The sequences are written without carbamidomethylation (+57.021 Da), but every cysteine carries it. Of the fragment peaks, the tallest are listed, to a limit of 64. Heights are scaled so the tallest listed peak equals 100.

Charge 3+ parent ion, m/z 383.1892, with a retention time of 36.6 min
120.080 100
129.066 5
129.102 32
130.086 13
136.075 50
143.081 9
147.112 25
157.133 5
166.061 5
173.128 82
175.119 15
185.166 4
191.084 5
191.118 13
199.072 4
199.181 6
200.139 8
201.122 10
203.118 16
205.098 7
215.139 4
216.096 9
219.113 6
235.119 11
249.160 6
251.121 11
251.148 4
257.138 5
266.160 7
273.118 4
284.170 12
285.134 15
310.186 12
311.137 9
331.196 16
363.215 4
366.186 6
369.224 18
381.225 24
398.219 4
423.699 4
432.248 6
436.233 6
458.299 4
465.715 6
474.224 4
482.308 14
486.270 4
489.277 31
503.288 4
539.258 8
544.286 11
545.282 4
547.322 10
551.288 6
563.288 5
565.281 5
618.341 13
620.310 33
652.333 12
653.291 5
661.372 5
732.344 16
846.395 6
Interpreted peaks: [(147.112, "y1 +K"), (284.170, "y2 +H"), (381.225, "y3 +P"), (191.118, "y3++"), (544.286, "y4 +Y"), (732.344, "y6 +GM"), (846.395, "y7 +N"), (423.699, "y7++"), (474.224, "y8++ +T"), (201.122, "b2 +SL"), (129.102, "y1-H2O"), (130.086, "y1-NH3"), (266.160, "y2-H2O"), (363.215, "y3-H2O"), (465.715, "y8-NH3++"), (173.128, "a2"), (273.118, "TNG internal"), (136.075, "immonium Y")]
Likeliest peptide: SLTNGMYPHK
ID confidence: 0.99
Also possible: none in contention
PTMs: none
Mass error: -3.0 ppm
Cleavages seen: 7 of 9
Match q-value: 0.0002
Neutral mass: 1146.546 Da
Termini: one end was not made by the enzyme

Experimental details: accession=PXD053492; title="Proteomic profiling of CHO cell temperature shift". The specimen is from Cricetulus griseus. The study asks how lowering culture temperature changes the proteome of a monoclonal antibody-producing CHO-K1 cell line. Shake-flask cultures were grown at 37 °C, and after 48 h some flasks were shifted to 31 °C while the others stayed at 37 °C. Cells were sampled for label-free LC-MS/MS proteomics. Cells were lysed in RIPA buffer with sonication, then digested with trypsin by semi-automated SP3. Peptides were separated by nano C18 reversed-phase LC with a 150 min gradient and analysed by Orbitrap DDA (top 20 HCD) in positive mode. Recorded for this sample: strain: CHO-K1 (monoclonal antibody producing); material: cells; medium: SFM-II; treatment: temperature shift to 31 °C. Peptides were generated by digestion with trypsin. MS2 spectra: HCD, acquired on Orbitrap Eclipse.